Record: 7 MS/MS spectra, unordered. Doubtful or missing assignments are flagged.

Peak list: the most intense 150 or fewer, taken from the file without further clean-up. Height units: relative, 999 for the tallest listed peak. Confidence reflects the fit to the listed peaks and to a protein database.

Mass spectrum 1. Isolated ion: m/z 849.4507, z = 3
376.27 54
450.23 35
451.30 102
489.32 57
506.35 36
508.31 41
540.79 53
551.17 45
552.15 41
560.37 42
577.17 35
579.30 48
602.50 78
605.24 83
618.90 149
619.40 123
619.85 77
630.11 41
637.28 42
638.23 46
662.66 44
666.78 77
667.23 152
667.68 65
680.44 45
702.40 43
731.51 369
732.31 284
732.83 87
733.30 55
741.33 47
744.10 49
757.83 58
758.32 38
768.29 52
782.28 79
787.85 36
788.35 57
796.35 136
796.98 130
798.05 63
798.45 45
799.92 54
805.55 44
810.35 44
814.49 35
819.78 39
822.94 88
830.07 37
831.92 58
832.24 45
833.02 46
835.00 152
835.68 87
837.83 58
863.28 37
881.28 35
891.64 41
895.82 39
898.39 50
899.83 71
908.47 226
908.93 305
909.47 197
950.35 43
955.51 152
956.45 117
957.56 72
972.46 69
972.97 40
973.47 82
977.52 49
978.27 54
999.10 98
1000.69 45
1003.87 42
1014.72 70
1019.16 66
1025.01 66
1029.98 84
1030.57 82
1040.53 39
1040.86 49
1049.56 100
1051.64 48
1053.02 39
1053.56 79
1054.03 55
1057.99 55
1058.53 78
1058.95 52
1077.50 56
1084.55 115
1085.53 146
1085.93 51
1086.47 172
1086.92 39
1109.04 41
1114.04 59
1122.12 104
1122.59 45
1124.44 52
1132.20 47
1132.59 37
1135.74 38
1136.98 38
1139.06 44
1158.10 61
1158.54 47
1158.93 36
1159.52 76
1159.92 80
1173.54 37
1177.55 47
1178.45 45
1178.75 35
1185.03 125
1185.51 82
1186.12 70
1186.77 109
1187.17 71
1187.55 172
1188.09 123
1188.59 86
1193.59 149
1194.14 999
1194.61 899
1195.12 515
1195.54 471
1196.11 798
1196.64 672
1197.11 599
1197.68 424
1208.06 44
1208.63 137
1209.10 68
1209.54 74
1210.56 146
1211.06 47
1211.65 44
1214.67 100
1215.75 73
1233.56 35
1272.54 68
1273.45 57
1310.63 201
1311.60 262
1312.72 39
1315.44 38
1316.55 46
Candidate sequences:
#1 [TMTpro]-ALLELQLEPEELYQTFQR, carrying a sodium ion in place of a proton (+21.982 Da) at an undetermined site, 90%
Labelled peaks: 1196.64: b8-H2O | 731.51: y11²⁺ or b4 | 908.93: y14²⁺ | 1311.60: b9 | 1086.47: y17²⁺ | 955.51: y7 | 667.23: y10²⁺ | 1085.53: b7 | 796.35: b11²⁺ | 956.45: y7 M+1 | 1084.55: y8 | 1186.77: b17²⁺ or a8 | 1214.67: b8 | 1029.98: y16²⁺ | 973.47: y15²⁺ | 1215.75: b8 M+1 | 972.46: b6 | 489.32: b2 | 376.27: b1 | 551.17: y4 | 1312.72: b9 M+1 | 450.23: y3

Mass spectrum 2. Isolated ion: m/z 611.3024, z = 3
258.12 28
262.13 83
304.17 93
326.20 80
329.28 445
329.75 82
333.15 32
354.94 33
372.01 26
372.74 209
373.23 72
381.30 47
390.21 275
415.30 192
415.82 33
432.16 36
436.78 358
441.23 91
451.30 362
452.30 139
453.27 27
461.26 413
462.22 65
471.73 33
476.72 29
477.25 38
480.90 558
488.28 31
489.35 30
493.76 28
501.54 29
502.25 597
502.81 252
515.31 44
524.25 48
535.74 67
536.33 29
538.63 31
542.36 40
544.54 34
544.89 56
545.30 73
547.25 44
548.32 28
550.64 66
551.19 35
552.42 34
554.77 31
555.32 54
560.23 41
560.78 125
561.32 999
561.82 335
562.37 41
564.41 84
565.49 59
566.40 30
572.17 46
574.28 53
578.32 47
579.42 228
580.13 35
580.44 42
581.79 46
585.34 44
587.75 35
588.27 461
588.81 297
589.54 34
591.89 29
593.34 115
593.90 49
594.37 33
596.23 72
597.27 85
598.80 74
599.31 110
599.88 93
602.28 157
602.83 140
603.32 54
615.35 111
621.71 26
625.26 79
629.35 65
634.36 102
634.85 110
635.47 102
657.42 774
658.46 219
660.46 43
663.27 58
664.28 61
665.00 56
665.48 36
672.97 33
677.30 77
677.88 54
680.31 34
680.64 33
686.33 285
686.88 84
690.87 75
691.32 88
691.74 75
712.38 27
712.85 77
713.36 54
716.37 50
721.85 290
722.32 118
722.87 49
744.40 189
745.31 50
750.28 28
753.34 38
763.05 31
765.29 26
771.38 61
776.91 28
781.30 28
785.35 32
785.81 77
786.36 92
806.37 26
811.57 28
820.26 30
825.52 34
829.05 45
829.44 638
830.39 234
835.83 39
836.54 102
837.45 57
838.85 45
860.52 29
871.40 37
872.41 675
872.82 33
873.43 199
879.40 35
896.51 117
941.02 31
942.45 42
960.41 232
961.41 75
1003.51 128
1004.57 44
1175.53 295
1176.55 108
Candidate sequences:
#1 [TMTpro]-FYEQMN[Deamidated]GPVAGASR, 90%
Formula: C74[13C]7H123N19[15N]2O25S | Matched intensity: 47% | Bond coverage: 9 of 13 | Residues the ladder does not order: F1-Y2, N6-G7, P8-V9, S13-R14
Labelled peaks: 657.42: y7 | 872.41: b4 | 829.44: y9 or b13²⁺ | 502.25: b5²⁺ | 480.90: y10²⁺ | 588.27: b7²⁺ | 329.28: y7²⁺ | 461.26: y5 | 436.78: b4²⁺ | 1175.53: b7 | 721.85: b10²⁺ | 686.33: b9²⁺ | 390.21: y4 | 960.41: y10 | 579.42: b7-H2O²⁺ | 658.46: y7 M+1 | 415.30: y9²⁺ | 744.40: b3 | 1003.51: b5 | 615.35: b2 | 1176.55: b7 M+1 | 786.36: b12²⁺ | 597.27: b2-H2O | 262.13: y2 | 961.41: y10 M+1 | 462.22: y5 M+1 | 745.31: b3 M+1 | 716.37: a3 | 1004.57: b5 M+1 | 333.15: y3

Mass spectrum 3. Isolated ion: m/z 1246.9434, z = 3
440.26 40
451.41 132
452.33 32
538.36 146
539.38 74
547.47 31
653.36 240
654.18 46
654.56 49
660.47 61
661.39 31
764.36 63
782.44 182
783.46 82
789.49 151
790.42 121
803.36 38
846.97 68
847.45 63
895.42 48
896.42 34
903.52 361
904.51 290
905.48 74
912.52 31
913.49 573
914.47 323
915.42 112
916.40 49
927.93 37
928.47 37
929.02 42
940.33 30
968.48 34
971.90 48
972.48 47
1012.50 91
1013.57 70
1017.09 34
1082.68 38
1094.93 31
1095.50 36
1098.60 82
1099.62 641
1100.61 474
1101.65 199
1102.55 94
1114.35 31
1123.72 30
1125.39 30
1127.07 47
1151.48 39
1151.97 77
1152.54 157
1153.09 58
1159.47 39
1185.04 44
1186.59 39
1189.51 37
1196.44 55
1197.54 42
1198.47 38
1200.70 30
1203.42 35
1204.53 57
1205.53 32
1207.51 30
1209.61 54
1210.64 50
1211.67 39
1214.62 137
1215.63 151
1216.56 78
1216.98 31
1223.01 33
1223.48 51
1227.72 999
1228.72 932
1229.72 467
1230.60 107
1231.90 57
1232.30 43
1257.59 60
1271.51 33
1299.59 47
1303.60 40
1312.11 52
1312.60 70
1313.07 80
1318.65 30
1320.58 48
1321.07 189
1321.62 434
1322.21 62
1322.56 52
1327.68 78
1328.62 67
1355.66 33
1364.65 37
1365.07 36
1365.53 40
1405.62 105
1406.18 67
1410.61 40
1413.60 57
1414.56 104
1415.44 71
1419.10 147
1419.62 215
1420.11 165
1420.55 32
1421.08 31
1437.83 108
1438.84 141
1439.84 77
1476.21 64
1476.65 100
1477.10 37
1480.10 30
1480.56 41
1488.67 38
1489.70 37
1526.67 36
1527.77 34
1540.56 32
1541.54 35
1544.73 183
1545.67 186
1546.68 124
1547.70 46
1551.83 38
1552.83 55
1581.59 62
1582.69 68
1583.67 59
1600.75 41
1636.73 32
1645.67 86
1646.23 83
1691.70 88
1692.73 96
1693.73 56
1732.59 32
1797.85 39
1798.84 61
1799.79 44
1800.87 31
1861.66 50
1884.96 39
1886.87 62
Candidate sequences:
#1 [TMTpro]-ELLENPVQPINDMSYFGC[Carbamidomethyl]LDSVMEN[Deamidated]SK[TMTpro], 98%
Formula: C150[13C]14H258N34[15N]4O54S3 | Matched intensity: 45% | Bond coverage: 18 of 26 | Residues the ladder does not order: E1-L3, P6-Q8, P9-I10, D12-M13, G17-C18, D20-S21
Labelled peaks: 1227.72: b8 | 1228.72: b8 M+1 | 1099.62: y7 or b7 | 913.49: y5 | 903.52: b5 | 914.47: y5 M+1 | 653.36: y3 | 1321.07: y20²⁺ or b20²⁺ | 1545.67: y11 M+1 | 1544.73: y11 | 782.44: y4 | 789.49: b4 | 1419.10: y22²⁺ | 538.36: y2 | 1214.62: y8 | 451.41: y1 | 1437.83: b10 | 1692.73: y12 M+1 | 1012.50: y6 | 1691.70: y12 | 783.46: y4 M+1 | 1327.68: y9 | 1013.57: y6 M+1 | 1328.62: y9 M+1 | 660.47: b3 | 895.42: y5-H2O | 654.18: y3 M+1 | 1884.96: b14 | 1797.85: b13 | 1151.48: y17²⁺ | 1551.83: b11 | 927.93: y13²⁺ | 452.33: y1 M+1 | 661.39: b3 M+1

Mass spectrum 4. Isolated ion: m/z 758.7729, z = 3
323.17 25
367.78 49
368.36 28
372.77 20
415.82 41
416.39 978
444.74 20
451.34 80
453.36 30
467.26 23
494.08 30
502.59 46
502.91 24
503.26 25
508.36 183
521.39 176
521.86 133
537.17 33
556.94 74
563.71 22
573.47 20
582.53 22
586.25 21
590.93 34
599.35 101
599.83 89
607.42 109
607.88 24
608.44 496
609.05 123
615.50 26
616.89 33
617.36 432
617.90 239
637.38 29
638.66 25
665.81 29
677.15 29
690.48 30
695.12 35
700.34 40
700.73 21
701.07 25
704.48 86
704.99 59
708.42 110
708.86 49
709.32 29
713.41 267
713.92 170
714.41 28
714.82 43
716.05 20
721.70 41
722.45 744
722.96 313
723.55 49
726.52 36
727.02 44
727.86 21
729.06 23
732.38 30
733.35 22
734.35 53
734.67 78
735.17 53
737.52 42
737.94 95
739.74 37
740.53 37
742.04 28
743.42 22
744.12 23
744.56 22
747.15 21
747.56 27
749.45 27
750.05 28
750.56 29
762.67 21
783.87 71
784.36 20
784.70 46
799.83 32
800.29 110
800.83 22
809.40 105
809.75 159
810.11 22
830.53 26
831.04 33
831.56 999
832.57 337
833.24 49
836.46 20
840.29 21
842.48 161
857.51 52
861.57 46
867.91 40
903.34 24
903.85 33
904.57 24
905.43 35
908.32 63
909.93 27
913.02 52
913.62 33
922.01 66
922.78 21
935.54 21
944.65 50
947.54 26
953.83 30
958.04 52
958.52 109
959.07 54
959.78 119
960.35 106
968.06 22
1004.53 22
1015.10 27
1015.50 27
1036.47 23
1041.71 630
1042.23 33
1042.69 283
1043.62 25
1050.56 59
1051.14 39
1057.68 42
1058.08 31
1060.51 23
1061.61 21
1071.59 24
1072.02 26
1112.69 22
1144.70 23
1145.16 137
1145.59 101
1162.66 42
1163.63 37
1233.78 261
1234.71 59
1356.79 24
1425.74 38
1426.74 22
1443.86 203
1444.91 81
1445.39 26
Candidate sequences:
#1 SSTK[TMTpro]PAAGGTAPLPPWK[TMTpro], 99%
Formula: C92[13C]14H170N22[15N]4O28 | Matched intensity: 49% | Bond coverage: 10 of 16 | Residues the ladder does not order: S1-K4, P5-A7
Labelled peaks: 831.56: y4 | 416.39: y4²⁺ | 722.45: b13²⁺ | 1041.71: y6 | 608.44: b11-H2O²⁺ | 617.36: b11²⁺ | 832.57: y4 M+1 | 713.41: b13-H2O²⁺ | 1233.78: b11 | 1443.86: b13 | 521.39: y6²⁺ | 708.42: b4 | 607.42: y8²⁺ | 1444.91: b13 M+1 | 451.34: y1 | 1234.71: b11 M+1 | 944.65: y5 | 1162.66: b10 | 1163.63: b10 M+1 | 690.48: b4-H2O | 637.38: y2 | 947.54: b7 | 1004.53: b8 | 1112.69: y7

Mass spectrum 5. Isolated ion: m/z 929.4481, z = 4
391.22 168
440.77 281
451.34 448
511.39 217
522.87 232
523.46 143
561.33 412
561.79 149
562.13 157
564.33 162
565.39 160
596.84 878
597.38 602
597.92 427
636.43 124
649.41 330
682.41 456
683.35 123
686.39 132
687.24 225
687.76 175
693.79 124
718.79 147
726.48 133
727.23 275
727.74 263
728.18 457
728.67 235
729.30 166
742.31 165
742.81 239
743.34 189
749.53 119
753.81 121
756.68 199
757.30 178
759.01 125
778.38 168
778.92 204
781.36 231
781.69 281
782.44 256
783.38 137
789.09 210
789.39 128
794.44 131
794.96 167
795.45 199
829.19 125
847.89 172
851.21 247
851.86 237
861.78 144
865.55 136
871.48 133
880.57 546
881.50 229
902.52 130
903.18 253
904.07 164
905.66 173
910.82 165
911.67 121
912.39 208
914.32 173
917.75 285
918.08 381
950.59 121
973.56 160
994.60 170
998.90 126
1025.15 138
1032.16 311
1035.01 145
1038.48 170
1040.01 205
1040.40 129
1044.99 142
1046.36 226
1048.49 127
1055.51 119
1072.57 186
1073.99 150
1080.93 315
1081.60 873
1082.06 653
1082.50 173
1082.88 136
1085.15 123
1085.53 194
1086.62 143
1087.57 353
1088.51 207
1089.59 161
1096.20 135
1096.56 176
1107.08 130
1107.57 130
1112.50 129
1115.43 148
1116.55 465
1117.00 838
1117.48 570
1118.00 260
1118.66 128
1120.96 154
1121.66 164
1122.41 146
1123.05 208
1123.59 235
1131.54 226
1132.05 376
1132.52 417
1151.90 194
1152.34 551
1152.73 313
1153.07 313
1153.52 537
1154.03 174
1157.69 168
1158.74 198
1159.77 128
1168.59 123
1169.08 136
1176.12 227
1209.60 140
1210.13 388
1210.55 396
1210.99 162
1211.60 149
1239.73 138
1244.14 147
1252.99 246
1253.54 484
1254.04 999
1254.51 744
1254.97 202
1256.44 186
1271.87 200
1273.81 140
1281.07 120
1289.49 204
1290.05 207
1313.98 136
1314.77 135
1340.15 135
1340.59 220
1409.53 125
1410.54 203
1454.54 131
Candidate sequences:
#1 [TMTpro]-YTIVVSATASDAAPLQYLAPYSGC[Carbamidomethyl]SMGEYFR and a sodium ion in place of a proton (+21.982 Da), position not fixed by the fragments, 40%
Labelled peaks: 1152.34: y20²⁺ | 880.57: b5 | 1253.54: y22²⁺ | 1116.55: y19²⁺ | 682.41: b3 | 1210.55: b9 | 1080.93: y18²⁺ | 781.36: b4 | 881.50: b5 M+1 | 1038.48: b7 | 1209.60: y21²⁺ | 636.43: y4 | 1085.15: b18²⁺ | 683.35: b3 M+1

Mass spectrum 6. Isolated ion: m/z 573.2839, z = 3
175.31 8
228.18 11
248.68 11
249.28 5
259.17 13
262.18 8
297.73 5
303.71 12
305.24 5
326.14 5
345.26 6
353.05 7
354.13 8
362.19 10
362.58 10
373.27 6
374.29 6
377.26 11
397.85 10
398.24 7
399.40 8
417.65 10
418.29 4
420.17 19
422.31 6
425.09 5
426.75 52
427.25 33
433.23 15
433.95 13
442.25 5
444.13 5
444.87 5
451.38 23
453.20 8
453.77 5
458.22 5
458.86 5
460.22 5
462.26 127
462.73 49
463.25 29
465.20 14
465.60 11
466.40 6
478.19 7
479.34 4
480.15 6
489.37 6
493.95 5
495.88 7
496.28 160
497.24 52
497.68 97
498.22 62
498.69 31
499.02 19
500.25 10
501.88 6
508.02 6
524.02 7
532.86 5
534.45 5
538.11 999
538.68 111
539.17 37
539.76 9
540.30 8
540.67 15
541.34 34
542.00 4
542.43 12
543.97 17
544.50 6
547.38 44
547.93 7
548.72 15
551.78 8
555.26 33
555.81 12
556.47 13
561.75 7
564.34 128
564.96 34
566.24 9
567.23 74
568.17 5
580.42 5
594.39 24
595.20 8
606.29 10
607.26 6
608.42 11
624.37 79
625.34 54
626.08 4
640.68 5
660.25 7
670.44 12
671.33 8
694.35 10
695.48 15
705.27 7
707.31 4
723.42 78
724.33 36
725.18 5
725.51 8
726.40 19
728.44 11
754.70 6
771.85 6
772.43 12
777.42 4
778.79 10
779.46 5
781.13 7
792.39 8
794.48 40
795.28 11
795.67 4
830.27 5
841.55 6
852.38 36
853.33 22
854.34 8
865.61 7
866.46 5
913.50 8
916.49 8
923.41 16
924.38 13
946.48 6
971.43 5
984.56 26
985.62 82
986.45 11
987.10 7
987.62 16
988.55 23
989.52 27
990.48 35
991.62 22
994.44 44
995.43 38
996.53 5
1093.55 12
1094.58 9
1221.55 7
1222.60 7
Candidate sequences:
#1 [TMTpro]-C[Carbamidomethyl]EEEAAVQPHSR isolated at M+1, 80%
#2 [TMTpro]-C[Carbamidomethyl]EEEAAVQ[Deamidated]PHSR, 20%
A deamidated peptide is hard to tell from a heavier isotope of the unmodified one.
Labelled peaks for the leading candidate: 538.11: b7-H2O²⁺ | 496.28: y4 | 462.26: b5²⁺ | 497.68: y9²⁺ or b6²⁺ | 624.37: y5 | 497.24: y4 M+1 | 547.38: b7²⁺ | 794.48: y7 | 852.38: b4 | 594.39: b2 | 853.33: b4 M+1 | 595.20: b2 M+1

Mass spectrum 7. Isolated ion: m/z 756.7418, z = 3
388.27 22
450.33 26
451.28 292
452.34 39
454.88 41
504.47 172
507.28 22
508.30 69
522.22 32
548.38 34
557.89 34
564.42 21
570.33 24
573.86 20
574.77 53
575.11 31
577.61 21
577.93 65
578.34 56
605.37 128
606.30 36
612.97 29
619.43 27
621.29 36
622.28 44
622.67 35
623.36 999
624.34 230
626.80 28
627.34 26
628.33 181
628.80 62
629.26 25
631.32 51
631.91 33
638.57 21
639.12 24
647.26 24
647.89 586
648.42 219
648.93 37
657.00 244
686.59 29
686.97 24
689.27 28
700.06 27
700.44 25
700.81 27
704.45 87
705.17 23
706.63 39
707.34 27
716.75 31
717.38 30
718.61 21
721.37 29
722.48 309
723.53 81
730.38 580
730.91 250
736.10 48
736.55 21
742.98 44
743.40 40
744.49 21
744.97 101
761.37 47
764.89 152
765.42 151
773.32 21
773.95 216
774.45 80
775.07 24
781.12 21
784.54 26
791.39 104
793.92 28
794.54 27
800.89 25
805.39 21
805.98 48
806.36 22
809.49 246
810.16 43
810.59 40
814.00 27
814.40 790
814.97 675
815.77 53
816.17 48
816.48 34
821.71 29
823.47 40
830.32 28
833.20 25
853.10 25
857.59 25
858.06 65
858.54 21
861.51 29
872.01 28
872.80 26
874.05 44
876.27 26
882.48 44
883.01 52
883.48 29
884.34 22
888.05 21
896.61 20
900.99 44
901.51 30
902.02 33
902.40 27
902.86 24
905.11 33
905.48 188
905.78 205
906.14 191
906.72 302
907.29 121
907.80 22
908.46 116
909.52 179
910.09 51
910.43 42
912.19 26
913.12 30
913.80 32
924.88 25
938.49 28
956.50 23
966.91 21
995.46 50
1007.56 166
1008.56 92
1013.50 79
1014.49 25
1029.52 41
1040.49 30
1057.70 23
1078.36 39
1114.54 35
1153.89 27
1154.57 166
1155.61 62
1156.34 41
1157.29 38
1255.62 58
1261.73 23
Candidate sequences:
#1 [TMTpro]-GGDINFVFTGFSVN[Deamidated]GK[TMTpro], 98%
Formula: C92[13C]14H160N20[15N]4O30 | Matched intensity: 51% | Bond coverage: 10 of 15 | Residues the ladder does not order: G1-N5, F6-V7
Labelled peaks: 623.36: y3 | 814.40: b13-H2O²⁺ | 647.89: b10-H2O²⁺ | 730.38: b11²⁺ | 722.48: y4 | 451.28: y1 | 809.49: y5 | 657.00: b10²⁺ | 624.34: y3 M+1 | 773.95: b12²⁺ | 628.33: b9²⁺ | 909.52: b15²⁺ | 504.47: b7²⁺ | 1007.56: b7 | 1154.57: b8 | 764.89: b12-H2O²⁺ | 605.37: y3-H2O | 791.39: y5-H2O | 1008.56: b7 M+1 | 704.45: y4-H2O | 723.53: y4 M+1 | 508.30: y2 | 1155.61: b8 M+1 | 1255.62: b9 | 761.37: b5 | 452.34: y1 M+1 | 956.50: y6 | 1261.73: y9

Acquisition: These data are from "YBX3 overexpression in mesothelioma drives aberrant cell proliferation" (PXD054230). The biological source of the sample is Homo sapiens. Sample details: material: cultured cells; mixed conditions: mesothelioma patient-derived cell lines 7T, 8T, 13T and healthy primary control cells. The digest was prepared with trypsin. Mass spectrometer: Orbitrap Fusion Lumos. Fragmentation method: CID. Fragments were measured at unit resolution, so match them within 0.5 m/z.